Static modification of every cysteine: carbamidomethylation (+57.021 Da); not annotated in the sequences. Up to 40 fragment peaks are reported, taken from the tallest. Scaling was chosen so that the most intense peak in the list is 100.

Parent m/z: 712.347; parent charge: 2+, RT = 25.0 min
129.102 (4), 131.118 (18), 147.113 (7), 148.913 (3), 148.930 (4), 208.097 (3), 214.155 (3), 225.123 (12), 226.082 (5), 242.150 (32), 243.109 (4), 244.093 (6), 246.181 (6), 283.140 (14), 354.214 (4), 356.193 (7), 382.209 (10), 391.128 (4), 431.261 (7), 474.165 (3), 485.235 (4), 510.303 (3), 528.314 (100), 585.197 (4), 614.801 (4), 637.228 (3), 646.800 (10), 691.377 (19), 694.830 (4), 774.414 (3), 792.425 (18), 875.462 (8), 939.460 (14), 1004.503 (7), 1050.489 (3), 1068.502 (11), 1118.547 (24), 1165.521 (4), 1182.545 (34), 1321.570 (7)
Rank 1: IQNEM[+15.9949]TYPGQVK
How sure: 99%
Competing matches: none found
Formula: C61H98N16O21S; Monoisotopic mass: 1422.6813 Da; Explained intensity: 86%; Protein: Ribonuclease Y (rny, A0A2M8TSH2); Position in protein: 487-498; Protein's organism: Prevotella intermedia; Order not fixed by the main ion series: I1-Q2, G9-Q10
Fragment annotation: 129.10 is y(1)-H2O | 147.11 is y(1) | 214.16 is a(2) | 225.12 is b(2)-NH3 | 226.08 is int(NE-H2O) | 242.15 is b(2) | 243.11 is int(QN) | 244.09 is int(NE) | 246.18 is y(2) | 283.14 is int(PGQ) | 356.19 is b(3) | 382.21 is int(PGQV) | 391.13 is int(NEM[+15.9949]) | 431.26 is y(4) | 485.24 is b(4) | 528.31 is y(5) | 646.80 is y(11)-H2O 2+ | 691.38 is y(6) | 774.41 is y(7)-H2O | 792.43 is y(7) | 875.46 is y(8)-CH4SO | 939.46 is y(8) | 1004.50 is y(9)-CH4SO | 1050.49 is y(9)-H2O | 1068.50 is y(9) | 1118.55 is y(10)-CH4SO | 1165.52 is y(10)-NH3 | 1182.55 is y(10)

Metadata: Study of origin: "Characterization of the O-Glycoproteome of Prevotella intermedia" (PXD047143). In terms of species, the sample is from Prevotella intermedia ATCC 25611 = DSM 20706. The sample: strain: ATCC 25611. The proteins had been digested by trypsin. The experiment used Orbitrap Fusion Lumos as its mass spectrometer.